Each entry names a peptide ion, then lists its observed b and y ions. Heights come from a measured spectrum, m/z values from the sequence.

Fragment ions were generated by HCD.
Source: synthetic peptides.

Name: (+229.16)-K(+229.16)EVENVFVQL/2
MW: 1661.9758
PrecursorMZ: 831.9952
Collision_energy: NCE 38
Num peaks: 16
132.102 20 y1+
260.160 60 y2+
359.229 20 y3+
529.816 999 b5++
579.350 909 b6++
587.428 30 b1+
652.884 519 b7++
702.419 100 b8++
716.471 30 b2+
766.448 20 b9++
815.539 20 b3+
944.582 30 b4+
1058.625 100 b5+
1157.693 60 b6+
1304.761 50 b7+
1403.830 10 b8+

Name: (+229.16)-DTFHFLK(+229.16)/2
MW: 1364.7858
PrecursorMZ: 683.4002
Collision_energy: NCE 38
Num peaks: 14
345.197 559 b1+
365.690 60 b4++
376.276 999 y1+
387.247 150 y4++
446.245 490 b2+
489.360 749 y2+
593.313 589 b3+
636.428 709 y3+
730.372 689 b4+
773.487 450 y4+
877.441 440 b5+
920.556 120 y5+
990.525 210 b6+
1021.603 140 y6+

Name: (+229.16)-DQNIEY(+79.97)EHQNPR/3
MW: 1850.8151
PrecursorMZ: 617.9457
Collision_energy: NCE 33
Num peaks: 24
175.119 190 y1+
272.172 490 y2+
326.170 539 y5++
345.197 160 b1+
386.215 360 y3+
390.691 80 y6++
473.256 210 b2+
512.206 320 y7++
514.273 659 y4+
576.727 160 y8++
587.299 999 b3+
633.269 110 y9++
651.332 490 y5+
669.782 250 b8++
700.383 450 b4+
733.811 230 b9++
780.375 240 y6+
790.833 290 b10++
829.425 450 b5+
839.359 40 b11++
1023.404 360 y7+
1072.455 120 b6+
1152.447 210 y8+
1201.498 170 b7+

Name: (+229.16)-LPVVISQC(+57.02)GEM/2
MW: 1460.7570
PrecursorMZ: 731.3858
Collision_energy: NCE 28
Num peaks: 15
150.058 90 y1+
279.101 30 y2+
336.122 30 y3+
343.254 260 b1+
496.153 280 y4+
539.375 230 b3+
624.212 30 y5+
638.444 629 b4+
711.244 130 y6+
751.528 999 b5+
838.560 280 b6+
923.396 30 y8+
966.619 340 b7+
1126.649 110 b8+
1183.671 80 b9+

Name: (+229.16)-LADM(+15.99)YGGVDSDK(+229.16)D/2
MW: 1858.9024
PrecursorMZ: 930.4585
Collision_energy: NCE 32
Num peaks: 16
343.254 410 b1+
414.291 230 b2+
491.303 240 y2+
529.318 999 b3+
676.354 90 b4+
693.362 470 y4+
808.389 120 y5+
839.417 80 b5+
863.940 80 b12++
907.457 50 y6+
953.460 30 b7+
964.478 80 y7+
1021.500 200 y8+
1167.555 100 b9+
1184.563 90 y9+
1331.599 80 y10+

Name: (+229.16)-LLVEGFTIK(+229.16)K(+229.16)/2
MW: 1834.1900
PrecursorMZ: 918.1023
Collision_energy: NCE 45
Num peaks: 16
343.254 999 b1+
376.276 270 y1+
456.338 679 b2+
555.407 240 b3+
684.449 190 b4+
733.534 200 y2+
741.471 150 b5+
846.618 60 y3+
888.539 120 b6+
947.665 50 y4+
989.587 80 b7+
1094.734 20 y5+
1102.671 20 b8+
1151.755 60 y6+
1280.798 30 y7+
1492.950 20 y9+

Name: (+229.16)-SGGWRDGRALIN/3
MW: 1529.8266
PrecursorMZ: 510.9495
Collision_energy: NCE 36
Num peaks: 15
133.061 999 y1+
246.145 143 y2+
317.202 71 b1+
374.224 214 b2+
387.216 285 b5++
431.245 856 b3+
444.730 785 b6++
551.291 143 b8++
579.312 285 y10++
586.810 143 b9++
607.823 214 y11++
617.324 428 b4+
643.352 785 b10++
699.894 71 b11++
758.416 500 y7+

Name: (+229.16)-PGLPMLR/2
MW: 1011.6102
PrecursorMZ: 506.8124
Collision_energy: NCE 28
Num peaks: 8
175.119 999 y1+
288.203 40 y2+
384.244 50 b2+
497.328 799 b3+
516.296 310 y4+
686.402 130 y6+
725.422 769 b5+
838.506 549 b6+

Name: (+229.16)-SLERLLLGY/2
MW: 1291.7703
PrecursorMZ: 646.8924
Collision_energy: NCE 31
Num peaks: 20
182.081 300 y1+
239.103 470 y2+
317.202 200 b1+
352.187 200 y3+
358.219 450 b4++
414.761 170 b5++
430.286 150 b2+
465.271 30 y4+
471.303 589 b6++
527.845 999 b7++
556.355 809 b8++
559.329 330 b3+
715.430 40 b4+
734.456 280 y6+
828.514 30 b5+
863.499 100 y7+
941.598 110 b6+
976.583 220 y8+
1054.682 90 b7+
1111.704 40 b8+

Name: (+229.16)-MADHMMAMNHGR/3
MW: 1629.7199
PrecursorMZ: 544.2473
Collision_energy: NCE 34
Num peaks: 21
175.119 80 y1+
232.140 50 y2+
307.645 10 y5++
342.670 999 b4++
361.211 30 b1+
369.199 60 y3+
408.191 290 b5++
408.684 130 y7++
432.248 40 b2+
473.711 120 b6++
474.204 90 y8++
483.242 120 y4+
509.230 110 b7++
542.734 30 y9++
547.275 799 b3+
614.283 210 y5+
684.334 400 b4+
685.320 549 y6+
815.374 20 b5+
816.360 509 y7+
947.401 150 y8+

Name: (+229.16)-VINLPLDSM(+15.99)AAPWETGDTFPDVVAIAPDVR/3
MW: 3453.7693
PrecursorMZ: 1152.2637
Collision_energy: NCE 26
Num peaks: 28
175.119 30 y1+
274.187 220 y2+
329.239 20 b1+
442.323 20 b2+
486.267 370 y4+
556.366 20 b3+
557.304 999 y5+
649.859 50 y12++
669.450 240 b4+
670.388 60 y6+
741.425 270 y7+
840.494 80 y8+
879.586 90 b6+
939.562 20 y9+
994.613 110 b7+
1043.018 230 y19++
1081.646 30 b8+
1151.642 410 y11+
1228.681 60 b9+
1298.710 90 y12+
1299.718 220 b10+
1370.755 959 b11+
1399.758 50 y13+
1571.806 90 y15+
1653.887 30 b13+
1672.854 60 y16+
1782.930 20 b14+
1801.897 20 y17+

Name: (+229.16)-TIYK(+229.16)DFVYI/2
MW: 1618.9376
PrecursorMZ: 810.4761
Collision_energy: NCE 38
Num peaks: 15
295.165 40 y2+
331.218 140 b1+
444.302 100 b2+
482.815 50 b4++
540.329 999 b5++
607.365 60 b3+
613.863 519 b6++
663.397 390 b7++
744.929 120 b8++
1013.587 20 y6+
1079.650 30 b5+
1176.650 40 y7+
1226.719 20 b6+
1289.734 30 y8+
1325.787 10 b7+

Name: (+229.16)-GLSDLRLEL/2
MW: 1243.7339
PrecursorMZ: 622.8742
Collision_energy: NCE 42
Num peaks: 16
132.102 30 y1+
261.145 40 y2+
287.192 130 b1+
374.229 20 y3+
400.276 120 b2+
436.264 170 b6++
487.308 110 b3+
492.806 20 b7++
530.330 470 y4+
557.327 40 b8++
602.335 999 b4+
643.414 639 y5+
715.419 80 b5+
758.441 10 y6+
845.473 30 y7+
958.557 20 y8+

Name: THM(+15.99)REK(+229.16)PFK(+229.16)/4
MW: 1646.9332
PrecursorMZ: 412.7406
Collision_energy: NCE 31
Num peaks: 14
239.114 571 b2+
271.629 36 b4++
310.702 357 y3++
336.150 71 b5++
343.522 143 b6+++
376.276 678 y1+
421.604 250 y6+++
470.616 999 y7+++
489.331 214 y4++
514.779 143 b6++
516.302 464 y8+++
523.344 642 y2+
553.852 178 y5++
620.397 749 y3+